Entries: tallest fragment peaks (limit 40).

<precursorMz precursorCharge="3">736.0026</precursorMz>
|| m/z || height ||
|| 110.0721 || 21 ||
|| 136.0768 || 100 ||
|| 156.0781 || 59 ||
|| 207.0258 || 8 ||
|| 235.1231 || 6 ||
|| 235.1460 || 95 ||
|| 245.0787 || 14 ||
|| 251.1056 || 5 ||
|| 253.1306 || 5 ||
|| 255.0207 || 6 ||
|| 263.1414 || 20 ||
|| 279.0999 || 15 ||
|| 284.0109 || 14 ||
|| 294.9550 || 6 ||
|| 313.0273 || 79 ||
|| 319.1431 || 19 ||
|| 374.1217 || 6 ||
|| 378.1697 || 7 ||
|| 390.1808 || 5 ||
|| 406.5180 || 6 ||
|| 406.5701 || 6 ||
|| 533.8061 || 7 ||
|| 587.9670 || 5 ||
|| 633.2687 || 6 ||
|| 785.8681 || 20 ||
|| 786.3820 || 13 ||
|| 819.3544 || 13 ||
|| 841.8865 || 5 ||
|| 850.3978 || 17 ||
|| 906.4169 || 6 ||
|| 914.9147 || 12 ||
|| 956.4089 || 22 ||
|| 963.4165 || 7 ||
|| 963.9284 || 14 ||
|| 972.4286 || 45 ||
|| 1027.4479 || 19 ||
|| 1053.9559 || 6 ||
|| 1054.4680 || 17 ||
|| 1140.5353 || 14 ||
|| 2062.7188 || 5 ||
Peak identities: 156.0781 -> y1, 319.1431 -> y2, 390.1808 -> y3, 633.2687 -> y5, 819.3544 -> y6, 956.4089 -> y7, 1027.4479 -> y8, 1140.5353 -> y9, 785.8681 -> y13^2, 850.3978 -> y14^2, 914.9147 -> y15^2, 972.4286 -> y16^2, 1053.9559 -> y17^2, 263.1414 -> b2, 378.1697 -> b3, 841.8865 -> y14-17^2, 963.9284 -> y16-17^2, 235.1460 -> a2, 245.0787 -> internal DE, 251.1056 -> internal YD-28, 279.0999 -> internal YD, 374.1217 -> internal DEE, 110.0721 -> imm(H), 136.0768 -> imm(Y)
Leading candidate: VYDEETTDLLAHWNEAYH
Confidence: high, 99%
Modifications: none; Error: +9.5 ppm; Share of listed intensity explained: 74%; Cleavages seen: 13 of 17; Protein's organism: Homo sapiens; Precursor neutral mass: 2204.986 Da; Order not shown by the fragments: T6-L9, N14-E15

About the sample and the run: This one is from Homo sapiens. Note that fragmentation was by HCD.